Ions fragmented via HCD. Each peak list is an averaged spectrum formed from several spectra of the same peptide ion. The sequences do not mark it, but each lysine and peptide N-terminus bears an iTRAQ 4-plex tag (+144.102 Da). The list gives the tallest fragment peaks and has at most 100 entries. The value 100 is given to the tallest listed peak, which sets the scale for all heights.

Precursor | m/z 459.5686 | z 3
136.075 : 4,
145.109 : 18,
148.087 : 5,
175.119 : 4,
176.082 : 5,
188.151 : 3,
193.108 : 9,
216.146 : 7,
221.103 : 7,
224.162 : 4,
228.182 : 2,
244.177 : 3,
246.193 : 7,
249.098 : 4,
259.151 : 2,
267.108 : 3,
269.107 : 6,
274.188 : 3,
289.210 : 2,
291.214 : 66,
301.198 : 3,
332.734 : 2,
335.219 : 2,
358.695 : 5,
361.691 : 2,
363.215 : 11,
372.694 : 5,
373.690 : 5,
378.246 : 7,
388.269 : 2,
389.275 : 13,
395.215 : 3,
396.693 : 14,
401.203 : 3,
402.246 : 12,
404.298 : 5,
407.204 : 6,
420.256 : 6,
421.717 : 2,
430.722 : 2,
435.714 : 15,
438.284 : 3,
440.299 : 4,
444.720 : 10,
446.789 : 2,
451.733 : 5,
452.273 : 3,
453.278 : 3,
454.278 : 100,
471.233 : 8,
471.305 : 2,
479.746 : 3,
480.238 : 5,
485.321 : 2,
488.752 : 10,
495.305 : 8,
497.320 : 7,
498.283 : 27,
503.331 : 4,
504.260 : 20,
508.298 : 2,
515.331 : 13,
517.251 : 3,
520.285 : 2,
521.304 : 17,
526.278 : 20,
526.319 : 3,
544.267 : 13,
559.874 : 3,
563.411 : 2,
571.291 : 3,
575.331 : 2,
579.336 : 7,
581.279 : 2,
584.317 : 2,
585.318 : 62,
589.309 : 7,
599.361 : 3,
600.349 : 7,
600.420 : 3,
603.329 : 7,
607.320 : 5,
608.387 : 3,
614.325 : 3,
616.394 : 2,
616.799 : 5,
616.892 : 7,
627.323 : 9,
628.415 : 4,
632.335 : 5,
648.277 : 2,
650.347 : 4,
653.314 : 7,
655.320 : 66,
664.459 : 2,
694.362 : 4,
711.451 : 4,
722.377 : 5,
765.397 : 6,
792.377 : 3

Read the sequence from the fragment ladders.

Precursor m/z 459.5686 at 3+ works out to 1375.684 Da neutral mass.

The y-ion series, read from the C-terminus, with a start of 19.018 (water plus a proton):
y1 291.214: +272.196 = K(+144.10)
y2 454.278: +163.064 = Y
y3 585.318: +131.040 = M
y4 722.377: +137.059 = H
How far from the last y ion to MH+? 654.31 = residues left unassigned

From the N-terminus, the b series, with one proton (1.007) as its origin:
b1 216.146: +215.139 = A with the terminal +144.10
b2 363.215: +147.069 = F
b3 526.278: +163.063 = Y
b4 655.320: +129.042 = E
b5 792.377: +137.057 = H
Last b ion to whole peptide (MH+, less water): 566.30 = residues left unassigned

The matched peptide is AFYEHMYK, calculated mass 1375.684 Da.

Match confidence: firm
Fragment ions:
ion	m/z
y2	454.278
y1	291.214
b4	655.320
y3	585.318
a3	498.283
b3	526.278
whole tag	145.109
b5++	396.693
b2	363.215
a4	627.323
b1	216.146
int(HM)	269.107
y4	722.377
int(EH-H2O)	249.098
imm Y	136.075
a1	188.151
y1-NH3	274.188
b5	792.377
int(EH)	267.108
y4++	361.691
a2	335.219
y7++	581.279